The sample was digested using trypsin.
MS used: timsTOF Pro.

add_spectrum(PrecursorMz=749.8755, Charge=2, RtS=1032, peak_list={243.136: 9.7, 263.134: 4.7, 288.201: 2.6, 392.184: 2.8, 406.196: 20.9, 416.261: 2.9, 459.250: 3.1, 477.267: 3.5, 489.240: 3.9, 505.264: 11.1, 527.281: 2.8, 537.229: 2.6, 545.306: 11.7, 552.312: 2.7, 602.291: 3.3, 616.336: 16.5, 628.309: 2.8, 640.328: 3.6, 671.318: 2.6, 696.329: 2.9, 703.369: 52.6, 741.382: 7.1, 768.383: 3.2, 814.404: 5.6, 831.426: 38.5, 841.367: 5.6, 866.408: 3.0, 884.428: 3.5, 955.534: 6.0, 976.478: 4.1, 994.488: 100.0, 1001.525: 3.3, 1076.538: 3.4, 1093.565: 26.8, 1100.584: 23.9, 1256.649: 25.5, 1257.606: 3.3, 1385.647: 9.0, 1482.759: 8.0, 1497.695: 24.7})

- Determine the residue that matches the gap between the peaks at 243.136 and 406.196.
  The gap equals 163.060 and corresponds to tyrosine (Y), which has a residue mass of 163.063.

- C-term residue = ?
  The residue is arginine (R).

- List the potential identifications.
  IEYVYQSAEQLR
Confidence: high, 99%
Next best: n/a

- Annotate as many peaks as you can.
  - y8, 994.488
- y6, 703.369
- y7, 831.426
- y9, 1093.565
- y10, 1256.649
- b3, 406.196
- y5, 616.336
- y4, 545.306
- b4, 505.264
- b2, 243.136
- y11, 1385.647
- y7-NH3, 814.404
- y8-H2O, 976.478
- y8-NH3++, 489.240
- a4, 477.267
- y9-NH3, 1076.538
- b7-NH3, 866.408
- y3, 416.261
- y2, 288.201

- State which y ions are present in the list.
  y2, y3, y4, y5, y6, y7, y8, y9, y10 and y11.